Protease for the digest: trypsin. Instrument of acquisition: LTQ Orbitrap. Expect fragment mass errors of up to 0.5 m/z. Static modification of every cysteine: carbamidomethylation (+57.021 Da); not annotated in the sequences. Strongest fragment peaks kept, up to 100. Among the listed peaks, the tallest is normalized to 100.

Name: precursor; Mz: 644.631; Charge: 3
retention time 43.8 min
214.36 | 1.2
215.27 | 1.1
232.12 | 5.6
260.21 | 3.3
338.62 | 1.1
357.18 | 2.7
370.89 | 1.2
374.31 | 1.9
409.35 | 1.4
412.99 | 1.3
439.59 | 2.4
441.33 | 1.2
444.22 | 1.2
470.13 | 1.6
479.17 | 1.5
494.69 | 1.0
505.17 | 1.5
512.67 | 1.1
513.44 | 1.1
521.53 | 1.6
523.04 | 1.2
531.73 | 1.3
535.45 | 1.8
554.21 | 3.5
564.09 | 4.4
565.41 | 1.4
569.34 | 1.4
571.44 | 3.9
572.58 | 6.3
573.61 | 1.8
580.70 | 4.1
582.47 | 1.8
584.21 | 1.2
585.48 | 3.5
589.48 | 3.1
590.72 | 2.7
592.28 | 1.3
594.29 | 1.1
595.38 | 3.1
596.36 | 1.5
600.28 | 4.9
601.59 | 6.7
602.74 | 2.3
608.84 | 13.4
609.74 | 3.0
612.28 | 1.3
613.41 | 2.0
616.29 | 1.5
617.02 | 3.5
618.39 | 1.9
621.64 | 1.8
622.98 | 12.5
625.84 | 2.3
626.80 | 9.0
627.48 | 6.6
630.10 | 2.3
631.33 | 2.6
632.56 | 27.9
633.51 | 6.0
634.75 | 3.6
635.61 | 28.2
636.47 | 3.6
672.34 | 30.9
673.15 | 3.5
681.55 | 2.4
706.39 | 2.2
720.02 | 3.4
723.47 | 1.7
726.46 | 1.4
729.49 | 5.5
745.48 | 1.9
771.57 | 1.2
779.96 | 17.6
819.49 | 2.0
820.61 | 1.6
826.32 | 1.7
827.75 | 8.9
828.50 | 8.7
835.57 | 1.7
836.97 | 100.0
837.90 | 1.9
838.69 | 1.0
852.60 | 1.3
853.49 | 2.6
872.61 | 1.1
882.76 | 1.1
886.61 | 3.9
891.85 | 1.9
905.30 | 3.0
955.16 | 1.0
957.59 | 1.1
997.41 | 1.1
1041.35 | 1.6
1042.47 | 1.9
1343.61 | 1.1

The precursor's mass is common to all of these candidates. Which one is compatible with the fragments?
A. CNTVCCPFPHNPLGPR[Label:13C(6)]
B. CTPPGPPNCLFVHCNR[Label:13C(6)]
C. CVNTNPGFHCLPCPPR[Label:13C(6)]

The answer is C.

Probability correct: 0.99
Explained peaks: y14^2 (836.97), y11^2 (672.34), y5 (632.56), y13^2 (779.96), b14^2 (827.75), y5 isotope (633.51), a2 (232.12), y12^2 (729.49), y15^2 (886.61), y9^2 (595.38), y7 (905.30)